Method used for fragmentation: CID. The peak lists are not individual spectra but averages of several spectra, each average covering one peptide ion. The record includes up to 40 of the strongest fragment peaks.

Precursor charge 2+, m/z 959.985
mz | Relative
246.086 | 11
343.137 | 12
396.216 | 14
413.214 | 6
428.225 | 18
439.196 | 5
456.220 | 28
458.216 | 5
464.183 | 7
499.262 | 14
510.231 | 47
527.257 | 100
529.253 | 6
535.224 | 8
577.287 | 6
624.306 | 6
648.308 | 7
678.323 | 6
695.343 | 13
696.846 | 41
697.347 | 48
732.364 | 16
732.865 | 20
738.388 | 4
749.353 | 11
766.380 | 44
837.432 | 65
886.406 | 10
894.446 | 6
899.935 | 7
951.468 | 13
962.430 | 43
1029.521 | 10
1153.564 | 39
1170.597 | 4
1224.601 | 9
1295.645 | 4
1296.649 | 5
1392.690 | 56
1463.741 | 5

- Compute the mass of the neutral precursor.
  1917.955 Da, from (m/z − 1.00728) × 2.

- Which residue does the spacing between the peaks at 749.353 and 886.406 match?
  Spacing 137.053 -> histidine (H), residue mass 137.059.

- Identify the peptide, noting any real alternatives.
  MNPLAPAAPGLHTLAC[Carbamidomethyl]ER [confident, 99%]

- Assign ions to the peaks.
  y3 at 464.18; y4 at 535.22; y5 at 648.31; y6 at 749.35; y7 at 886.41; y10 at 1153.56; y10 2+ at 577.29; y11 at 1224.60; y12 at 1295.65; y13 at 1392.69; y13 2+ at 696.85; y14 at 1463.74; y14 2+ at 732.36; y16 2+ at 837.43; y17 2+ at 894.45; b2 at 246.09; b3 at 343.14; b4 at 456.22; b5 at 527.26; b6 at 624.31; b7 at 695.34; b8 at 766.38; b12 at 1170.60; b4-NH3 at 439.20; b5-NH3 at 510.23; b7-NH3 at 678.32; a4 at 428.23; a5 at 499.26; a8 at 738.39; precursor-NH3 2+ at 951.47; NPLA internal at 396.22; y13 2+ isotope at 697.35; y14 2+ isotope at 732.87; y12 isotope at 1296.65

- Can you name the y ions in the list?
  y3, y4, y5, y6, y7, y10, y11, y12, y13, y14, y16 and y17.

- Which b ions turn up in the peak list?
  b2, b3, b4, b5, b6, b7, b8 and b12.

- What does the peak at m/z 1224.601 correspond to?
  The ion at m/z 1224.601 is y11, corresponding to the last 11 residues (APGLHTLACER), charge 1+.